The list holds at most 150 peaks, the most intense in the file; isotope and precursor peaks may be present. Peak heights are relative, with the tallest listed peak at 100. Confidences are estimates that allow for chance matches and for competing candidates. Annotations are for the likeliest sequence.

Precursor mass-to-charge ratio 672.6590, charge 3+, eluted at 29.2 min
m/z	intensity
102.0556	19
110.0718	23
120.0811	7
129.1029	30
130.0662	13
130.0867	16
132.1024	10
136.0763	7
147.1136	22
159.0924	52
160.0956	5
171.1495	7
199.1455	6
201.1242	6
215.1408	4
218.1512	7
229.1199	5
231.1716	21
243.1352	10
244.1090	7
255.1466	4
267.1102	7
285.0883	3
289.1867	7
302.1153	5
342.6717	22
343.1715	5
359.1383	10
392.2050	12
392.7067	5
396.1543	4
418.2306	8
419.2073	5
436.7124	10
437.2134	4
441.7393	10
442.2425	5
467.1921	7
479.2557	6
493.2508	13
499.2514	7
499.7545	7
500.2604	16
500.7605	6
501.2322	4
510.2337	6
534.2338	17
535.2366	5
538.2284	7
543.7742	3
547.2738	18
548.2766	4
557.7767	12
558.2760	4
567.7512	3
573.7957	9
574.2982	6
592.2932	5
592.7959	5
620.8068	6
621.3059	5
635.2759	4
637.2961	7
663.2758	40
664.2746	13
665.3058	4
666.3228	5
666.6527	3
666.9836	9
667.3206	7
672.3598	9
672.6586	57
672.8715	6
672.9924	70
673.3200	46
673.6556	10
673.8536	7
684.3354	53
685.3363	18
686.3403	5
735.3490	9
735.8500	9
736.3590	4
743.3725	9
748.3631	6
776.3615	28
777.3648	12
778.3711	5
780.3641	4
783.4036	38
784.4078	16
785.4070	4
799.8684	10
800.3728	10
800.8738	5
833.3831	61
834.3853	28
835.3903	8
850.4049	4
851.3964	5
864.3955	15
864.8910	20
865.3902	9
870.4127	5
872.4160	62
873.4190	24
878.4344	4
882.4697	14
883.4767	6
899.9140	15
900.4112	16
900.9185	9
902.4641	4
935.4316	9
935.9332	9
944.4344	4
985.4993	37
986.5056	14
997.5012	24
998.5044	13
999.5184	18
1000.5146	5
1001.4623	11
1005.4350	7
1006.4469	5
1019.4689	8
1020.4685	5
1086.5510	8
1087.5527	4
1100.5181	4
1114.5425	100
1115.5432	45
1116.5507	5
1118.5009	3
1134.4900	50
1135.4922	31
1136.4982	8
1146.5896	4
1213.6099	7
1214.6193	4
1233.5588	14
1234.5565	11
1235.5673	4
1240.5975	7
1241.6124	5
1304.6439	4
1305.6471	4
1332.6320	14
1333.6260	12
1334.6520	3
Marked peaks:
mz,ion
672.9924,precursor^3 M+1
833.3831,b7
672.6586,precursor^3
684.3354,y6
159.0924,W immonium
1134.4900,b9
663.2758,b5
783.4036,y7
1135.4922,b9 M+1
129.1029,y1-H2O
776.3615,b6
834.3853,b7 M+1
997.5012,y9
110.0718,H immonium
147.1136,y1
342.6717,y6^2
864.8910,b14^2 M+1
102.0556,E immonium
547.2738,y5
685.3363,y6 M+1
534.2338,b4
900.4112,b15^2 M+1
130.0867,y1-NH3
784.4078,y7 M+1
864.3955,b14^2
899.9140,b15^2
882.4697,y8
1332.6320,b11
1233.5588,b10
998.5044,y9 M+1
664.2746,b5 M+1
392.2050,y7^2
777.3648,b6 M+1
1333.6260,b11 M+1
1234.5565,b10 M+1
1001.4623,b8-H2O
359.1383,internal GWD
441.7393,y8^2
243.1352,internal EL
799.8684,b13^2
800.3728,b13^2 M+1
865.3902,b14^2 M+2
900.9185,b15^2 M+2
735.3490,b12^2
935.4316,b16^2
935.9332,b16^2 M+1
666.9836,precursor-NH3^3
735.8500,b12^2 M+1
1136.4982,b9 M+2
418.2306,y4
1019.4689,b8
835.3903,b7 M+2
499.2514,y9^2
467.1921,internal HEEA
120.0811,F immonium
244.1090,internal GW
667.3206,precursor-NH3^3 M+1
218.1512,y2
267.1102,internal HE
171.1495,internal VV-CO
289.1867,y3
499.7545,y9^2 M+1
1240.5975,y11
201.1242,y2-NH3
620.8068,y11^2
510.2337,b8^2
199.1455,internal VV
883.4767,y8 M+1
748.3631,a6
592.2932,y10^2
302.1153,internal WD
442.2425,y8^2 M+1
419.2073,b3
343.1715,y6^2 M+1
1020.4685,b8 M+1
686.3403,y6 M+2
392.7067,y7^2 M+1
666.3228,y6-H2O
160.0956,W immonium M+1
592.7959,y10^2 M+1
778.3711,b6 M+2
800.8738,b13^2 M+2
535.2366,b4 M+1
621.3059,y11^2 M+1
215.1408,internal EL-CO
548.2766,y5 M+1
785.4070,y7 M+2
396.1543,internal HEE
1235.5673,b10 M+2
501.2322,b8-H2O^2
567.7512,b9^2
ID: RFDDELGWDVVHEEAAK
Certainty: almost certain
PTMs: none; Molecular formula: C89H130N24O30; Intensity explained: 66%; Bonds covered: 14 of 16; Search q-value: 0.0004; From protein: Flavorubredoxin (SAMN02745219_01640, A0A1M6G5M6); Location: 174-190

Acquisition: Origin (species): Desulfofundulus sp. TPOSR. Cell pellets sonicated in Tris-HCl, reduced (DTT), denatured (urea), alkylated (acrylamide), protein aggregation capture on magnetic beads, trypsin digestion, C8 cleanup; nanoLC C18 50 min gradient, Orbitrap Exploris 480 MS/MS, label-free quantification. The sample: strain: TPOSR (DSM 110707); genome: GCF_011393055.1; material: cells; treatment: methanol (20 mM) as electron donor; time: mid-exponential phase. Proteolysis was carried out with trypsin. Note that the data were acquired on Orbitrap Exploris 480 with HCD fragmentation.